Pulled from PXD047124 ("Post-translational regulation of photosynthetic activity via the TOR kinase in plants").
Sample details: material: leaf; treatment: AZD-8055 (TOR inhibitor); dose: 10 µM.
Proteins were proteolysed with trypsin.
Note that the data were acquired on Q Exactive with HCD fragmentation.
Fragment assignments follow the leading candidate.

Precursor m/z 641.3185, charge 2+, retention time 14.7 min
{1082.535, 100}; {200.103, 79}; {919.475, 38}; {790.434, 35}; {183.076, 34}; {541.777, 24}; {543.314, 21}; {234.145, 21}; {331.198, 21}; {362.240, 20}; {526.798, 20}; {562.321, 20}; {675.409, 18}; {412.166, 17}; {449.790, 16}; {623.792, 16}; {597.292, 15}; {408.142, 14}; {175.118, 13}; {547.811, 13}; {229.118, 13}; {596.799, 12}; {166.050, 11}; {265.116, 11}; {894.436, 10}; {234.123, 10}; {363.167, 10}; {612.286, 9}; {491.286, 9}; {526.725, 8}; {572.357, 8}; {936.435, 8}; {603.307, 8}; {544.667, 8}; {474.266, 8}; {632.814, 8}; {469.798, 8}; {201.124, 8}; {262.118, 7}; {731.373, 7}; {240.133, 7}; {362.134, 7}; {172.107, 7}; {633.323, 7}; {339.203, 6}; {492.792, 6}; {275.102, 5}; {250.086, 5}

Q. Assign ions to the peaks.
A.
234.145: y2 +SK
362.240: y3 +K
491.286: y4 +Q(+0.98)
562.321: y5 +A
675.409: y6 +I
790.434: y7 +D
919.475: y8 +E
1082.535: y9 +Y
541.777: y9^2
200.103: b2 +AQ
363.167: b3 +Y
596.799: y10-H2O^2
597.292: y10-NH3^2
183.076: b2-NH3
172.107: a2
632.814: parent-NH3^2
201.124: internal-DI-CO
229.118: internal-DI
408.142: internal-YED

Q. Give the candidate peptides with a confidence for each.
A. AQYEDIAQ(+0.98)KSK
Estimated confidence: very high, 98%